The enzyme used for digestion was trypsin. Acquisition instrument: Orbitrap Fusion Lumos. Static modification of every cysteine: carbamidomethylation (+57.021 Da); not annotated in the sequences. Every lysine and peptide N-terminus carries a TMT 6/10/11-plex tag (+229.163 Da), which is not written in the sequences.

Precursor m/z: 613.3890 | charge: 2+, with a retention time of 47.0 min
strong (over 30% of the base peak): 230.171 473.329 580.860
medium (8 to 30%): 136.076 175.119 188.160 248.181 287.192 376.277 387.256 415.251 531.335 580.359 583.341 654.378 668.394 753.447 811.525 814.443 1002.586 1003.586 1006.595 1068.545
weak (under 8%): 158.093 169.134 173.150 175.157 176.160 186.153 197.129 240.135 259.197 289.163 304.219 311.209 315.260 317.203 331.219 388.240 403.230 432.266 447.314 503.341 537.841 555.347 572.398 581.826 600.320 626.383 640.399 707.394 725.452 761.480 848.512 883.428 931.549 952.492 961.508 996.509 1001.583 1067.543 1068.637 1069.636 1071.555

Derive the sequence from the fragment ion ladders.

The precursor at m/z 613.3890, charge 2+, has a neutral mass of 1224.763 Da.

Stepping through the y ions from the C-terminus, beginning from water plus a proton (19.018):
y1 376.277: +357.259 = K(+229.16)
y2 473.329: +97.052 = P
y3 572.398: +99.069 = V
y ion 811.525: +239.127 = an unassigned stretch
Step from the last y ion to MH+: 414.25 = a mass that would fit A + N, or G + Q, after taking off the terminal +229.16

b series | from N-terminus | start H+ (1.007):
b1 287.192: +286.185 = G with the terminal +229.16
b2 415.251: +128.059 = Q
b4 583.341: +168.090 = a mass that would fit A + P
b5 654.378: +71.037 = A
b6 753.447: +99.069 = V
The last b ion falls 454.31 short of MH+ minus water, which corresponds to a mass that would fit K(+229.16) + P

The steps fix GQ<168.090>AVPK, where a mass stands for residues that they leave open.

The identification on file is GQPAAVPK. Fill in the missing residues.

The gap of 168.090 is PA, calculated 168.090.
Its calculated mass is 1224.760 Da, and the precursor gives 1224.763.

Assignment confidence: 0.99
Interpreted peaks: 230.171 (tag ion) | 240.135 (internal-PAA) | 259.197 (a1) | 287.192 (b1) | 376.277 (y1) | 387.256 (a2) | 415.251 (b2) | 473.329 (y2) | 555.347 (a4) | 572.398 (y3) | 583.341 (b4) | 626.383 (a5) | 654.378 (b5) | 725.452 (a6) | 753.447 (b6) | 811.525 (y6)